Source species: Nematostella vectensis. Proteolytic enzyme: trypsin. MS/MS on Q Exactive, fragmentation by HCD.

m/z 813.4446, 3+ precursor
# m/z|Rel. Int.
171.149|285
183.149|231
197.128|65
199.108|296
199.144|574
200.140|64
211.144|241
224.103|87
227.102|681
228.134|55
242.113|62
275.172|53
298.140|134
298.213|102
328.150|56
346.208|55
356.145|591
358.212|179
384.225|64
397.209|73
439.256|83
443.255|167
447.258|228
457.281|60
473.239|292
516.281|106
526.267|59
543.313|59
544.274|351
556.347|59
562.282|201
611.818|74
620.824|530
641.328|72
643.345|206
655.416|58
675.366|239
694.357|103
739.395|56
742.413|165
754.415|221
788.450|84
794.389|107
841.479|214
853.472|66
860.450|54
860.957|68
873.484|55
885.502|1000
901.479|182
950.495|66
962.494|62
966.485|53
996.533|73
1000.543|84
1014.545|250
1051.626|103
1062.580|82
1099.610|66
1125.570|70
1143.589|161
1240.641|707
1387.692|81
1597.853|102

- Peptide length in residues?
  The peptide is 22 residues long.

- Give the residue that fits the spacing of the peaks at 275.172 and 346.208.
  It works out to 71.036, which fits alanine (A) (residue mass 71.037).

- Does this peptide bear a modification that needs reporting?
  No reportable modification.

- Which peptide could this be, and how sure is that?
  VVVPIFDAPLFPEEPLLDTAQK
Confidence: 99%

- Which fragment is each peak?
  a2 = 171.149, int. PI-CO = 183.149, int. VP = 197.128, int. PE-CO = 199.108, b2 = 199.144, int. PI = 211.144, int. PE = 227.102, y2 = 275.172, b3 = 298.213, y3 = 346.208, int. PEE = 356.145, int. PIF = 358.212, int. DAPL = 397.209, int. PLLD = 439.256, y8 2+ = 443.255, y4 = 447.258, int. VPIF = 457.281, int. PIFD = 473.239, y5-H2O = 544.274, y5 = 562.282, y11-H2O 2+ = 611.818, y11 2+ = 620.824, int. PIFDAP = 641.328, b6 = 655.416, y6 = 675.366, y12 2+ = 694.357, y7 = 788.450, b8 = 841.479, y8 = 885.502, y9-H2O = 996.533, y9 = 1014.545, b10 = 1051.626, y10-H2O = 1125.570, y10 = 1143.589, y11 = 1240.641, y14 = 1597.853

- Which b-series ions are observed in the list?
  b2, b3, b6, b8 and b10.